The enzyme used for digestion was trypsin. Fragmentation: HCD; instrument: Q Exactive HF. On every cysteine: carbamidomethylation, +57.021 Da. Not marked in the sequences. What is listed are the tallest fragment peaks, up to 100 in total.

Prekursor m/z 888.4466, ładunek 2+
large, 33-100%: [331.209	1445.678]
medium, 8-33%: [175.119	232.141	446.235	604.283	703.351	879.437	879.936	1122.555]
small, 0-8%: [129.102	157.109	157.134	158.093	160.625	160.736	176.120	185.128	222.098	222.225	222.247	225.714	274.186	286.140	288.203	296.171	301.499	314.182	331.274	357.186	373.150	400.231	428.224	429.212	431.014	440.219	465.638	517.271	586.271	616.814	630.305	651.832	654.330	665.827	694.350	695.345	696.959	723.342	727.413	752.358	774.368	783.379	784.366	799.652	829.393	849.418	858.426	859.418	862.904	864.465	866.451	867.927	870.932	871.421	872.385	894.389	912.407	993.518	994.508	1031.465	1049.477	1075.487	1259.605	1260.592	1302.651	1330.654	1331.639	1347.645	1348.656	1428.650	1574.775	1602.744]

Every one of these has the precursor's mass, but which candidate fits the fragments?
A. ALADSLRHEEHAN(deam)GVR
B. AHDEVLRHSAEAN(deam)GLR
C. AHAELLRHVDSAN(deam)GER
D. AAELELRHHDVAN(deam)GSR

ALADSLRHEEHAN(deam)GVR (A).

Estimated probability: 0.99
Labelled peaks: 157.109 (y1-H2O+) | 157.134 (a2+) | 158.093 (y1-NH3+) | 175.119 (y1+) | 176.120 (y1+ 13C) | 185.128 (b2+) | 274.186 (y2+) | 314.182 (y3-NH3+) | 331.209 (y3+) | 428.224 (y4-H2O+) | 429.212 (y4-NH3+) | 440.219 (b5-H2O+) | 446.235 (y4+) | 517.271 (y5+) | 630.305 (b11++) | 654.330 (y6+) | 665.827 (b12++) | 694.350 (y12-H2O++) | 703.351 (y12++) | 723.342 (b13++) | 727.413 (b7+) | 752.358 (y13-NH3++) | 783.379 (y7+) | 864.465 (b8+) | 879.437 (p-H2O++) | 879.936 (p-NH3++) | 912.407 (y8+) | 993.518 (b9+) | 1031.465 (y9-H2O+) | 1049.477 (y9+) | 1122.555 (b10+) | 1259.605 (b11+) | 1302.651 (a12+) | 1330.654 (b12+) | 1428.650 (b13-NH3+) | 1445.678 (b13+)